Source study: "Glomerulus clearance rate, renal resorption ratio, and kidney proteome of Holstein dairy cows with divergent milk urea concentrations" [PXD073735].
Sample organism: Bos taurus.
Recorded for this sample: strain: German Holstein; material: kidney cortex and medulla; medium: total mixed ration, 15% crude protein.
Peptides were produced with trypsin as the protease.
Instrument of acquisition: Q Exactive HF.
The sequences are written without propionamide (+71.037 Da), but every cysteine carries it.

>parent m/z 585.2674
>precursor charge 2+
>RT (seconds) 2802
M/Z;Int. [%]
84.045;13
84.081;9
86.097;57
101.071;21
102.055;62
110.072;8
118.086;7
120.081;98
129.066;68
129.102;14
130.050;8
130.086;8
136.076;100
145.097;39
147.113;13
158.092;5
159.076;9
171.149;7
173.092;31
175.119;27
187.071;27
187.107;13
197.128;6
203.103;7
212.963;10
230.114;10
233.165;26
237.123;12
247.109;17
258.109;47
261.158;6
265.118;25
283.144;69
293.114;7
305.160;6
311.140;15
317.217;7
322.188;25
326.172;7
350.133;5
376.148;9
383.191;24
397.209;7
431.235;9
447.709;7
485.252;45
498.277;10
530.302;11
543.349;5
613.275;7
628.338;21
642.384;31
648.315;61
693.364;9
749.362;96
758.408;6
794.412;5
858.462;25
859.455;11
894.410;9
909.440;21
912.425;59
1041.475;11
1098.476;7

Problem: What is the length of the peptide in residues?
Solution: The peptide has 9 residues.

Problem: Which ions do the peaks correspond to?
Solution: imm E-H2O 84.045; a2 101.071; imm E 102.055; imm F 120.081; b2 129.066; imm Y 136.076; y1-NH3 158.092; int GE-CO 159.076; y1 175.119; int GE 187.071; a3 230.114; int YT-CO 237.123; int YT-H2O 247.109; b3 258.109; int YT 265.118; int YF-CO 283.144; int EY 293.114; y2-NH3 305.160; int YF 311.140; y2 322.188; int GEY 350.133; y6-H2O^2 447.709; y3 485.252; y4 648.315; y5 749.362; y6-H2O 894.410; y6 912.425; y7 1041.475

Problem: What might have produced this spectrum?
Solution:
- AGEYTYYFR: confident, 99%

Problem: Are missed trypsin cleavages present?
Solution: It has none.

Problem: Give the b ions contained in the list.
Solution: b2 and b3.

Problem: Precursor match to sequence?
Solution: m/z (calc) = 585.2667; error = +1.1 ppm.

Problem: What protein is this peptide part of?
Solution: Cation-independent mannose-6-phosphate receptor (IGF2R, P08169), residues 1261 to 1269.